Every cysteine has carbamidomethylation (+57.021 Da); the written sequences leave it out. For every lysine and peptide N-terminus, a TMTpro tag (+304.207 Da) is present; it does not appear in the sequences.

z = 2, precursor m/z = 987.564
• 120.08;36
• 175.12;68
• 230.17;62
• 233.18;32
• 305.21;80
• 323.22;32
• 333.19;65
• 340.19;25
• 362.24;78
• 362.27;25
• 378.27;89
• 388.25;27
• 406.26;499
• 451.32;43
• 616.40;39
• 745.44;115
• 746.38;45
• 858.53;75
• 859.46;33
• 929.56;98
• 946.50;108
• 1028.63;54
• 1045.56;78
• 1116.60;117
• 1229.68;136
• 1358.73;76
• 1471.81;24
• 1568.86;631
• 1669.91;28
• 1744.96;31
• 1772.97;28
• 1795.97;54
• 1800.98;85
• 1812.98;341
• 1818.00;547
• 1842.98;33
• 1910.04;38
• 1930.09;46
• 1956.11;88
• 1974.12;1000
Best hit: TPLELAVSLGNLESAR
ID confidence: 0.99
Could also be: none found
Formula: C80[13C]7H149N21[15N]2O28
Share of listed intensity explained: 68%
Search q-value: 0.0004
From protein: Ankyrin repeat domain-containing protein 13D (ANKRD13D, A0A9F3QTE8)
Protein positions: 42-57
Protein's organism: Python bivittatus
Observed mass: 1973.113 Da
What each peak is: {"y1": 175.12, "whole tag": 305.21, "y3": 333.19, "int PLE": 340.19, "a1": 378.27, "b1": 406.26, "b3": 616.40, "b4": 745.44, "y7": 746.38, "b5": 858.53, "y8": 859.46, "b6": 929.56, "y9": 946.50, "b7": 1028.63, "y10": 1045.56, "y11": 1116.60, "y12": 1229.68, "y13": 1358.73, "y14": 1471.81, "y15": 1568.86, "precursor": 1974.12}

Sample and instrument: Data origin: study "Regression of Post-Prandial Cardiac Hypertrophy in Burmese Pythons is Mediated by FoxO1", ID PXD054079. The analysed material came from Python bivittatus. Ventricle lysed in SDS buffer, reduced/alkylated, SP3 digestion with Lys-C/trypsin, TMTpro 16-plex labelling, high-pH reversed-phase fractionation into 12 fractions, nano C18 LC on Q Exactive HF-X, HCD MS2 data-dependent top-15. Experimental condition: material: heart ventricle tissue; mixed: pooled feeding timepoints (TMT multiplex). enzyme=trypsin. The data come from Q Exactive HF-X. These are deconvoluted peaks, so an ion of higher charge, the precursor included, can appear at its 1+ m/z.